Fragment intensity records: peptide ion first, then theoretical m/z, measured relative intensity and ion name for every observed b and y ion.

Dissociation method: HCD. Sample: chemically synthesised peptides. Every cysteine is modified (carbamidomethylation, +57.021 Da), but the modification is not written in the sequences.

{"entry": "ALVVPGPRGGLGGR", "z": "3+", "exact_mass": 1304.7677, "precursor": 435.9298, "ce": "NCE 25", "ions": [[185.1284,16,"b2"],[284.1969,14,"b3"],[383.2653,1,"b4"],[413.7357,2,"y9++"],[462.2621,79,"y10++"],[511.7963,38,"y11++"],[561.3306,100,"y12++"],[617.8726,3,"y13++"]]}

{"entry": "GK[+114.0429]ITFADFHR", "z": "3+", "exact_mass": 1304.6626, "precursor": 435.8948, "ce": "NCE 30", "ions": [[156.5926,5,"y2++"],[175.1190,28,"y1"],[230.1268,29,"y3++"],[287.6403,11,"y4++"],[300.1666,19,"b2"],[312.1779,32,"y2"],[323.1588,11,"y5++"],[396.6930,23,"y6++"],[413.2507,15,"b3"],[447.2169,29,"y7++"],[459.2463,57,"y3"],[503.7589,24,"y8++"],[514.2984,9,"b4"],[574.2732,82,"y4"],[645.3104,100,"y5"],[661.3668,8,"b5"],[792.3787,67,"y6"],[893.4265,42,"y7"],[1006.5105,8,"y8"]]}

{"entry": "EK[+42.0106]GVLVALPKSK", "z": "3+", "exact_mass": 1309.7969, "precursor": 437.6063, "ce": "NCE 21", "ions": [[147.1128,2,"y1"],[230.1499,13,"y4++"],[234.1448,3,"y2"],[286.6920,7,"y5++"],[300.1554,6,"b2"],[322.2105,12,"y6++"],[334.7025,4,"b6++"],[362.2398,2,"y3"],[370.2211,9,"b7++"],[371.7447,14,"y7++"],[426.7631,1,"b8++"],[428.2867,39,"y8++"],[456.2453,7,"b4"],[459.2926,100,"y4"],[477.8210,5,"y9++"],[506.3317,98,"y10++"],[569.3293,25,"b5"],[572.3766,20,"y5"],[591.3845,3,"y11++"],[643.4138,54,"y6"],[668.3978,14,"b6"],[739.4349,26,"b7"],[742.4822,11,"y7"],[852.5189,1,"b8"],[855.5662,2,"y8"]]}

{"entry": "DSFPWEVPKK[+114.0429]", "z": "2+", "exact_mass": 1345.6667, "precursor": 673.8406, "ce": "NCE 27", "ions": [[203.0663,2,"b2"],[261.1557,4,"y1"],[350.1347,2,"b3"],[389.2507,2,"y2"],[447.1874,3,"b4"],[450.7505,2,"y6++"],[486.3035,31,"y3"],[499.2769,100,"y7++"],[572.8111,15,"y8++"],[585.3719,12,"y4"],[714.4145,15,"y5"],[762.3093,2,"b6"],[861.3777,2,"b7"],[900.4938,11,"y6"],[997.5466,31,"y7"]]}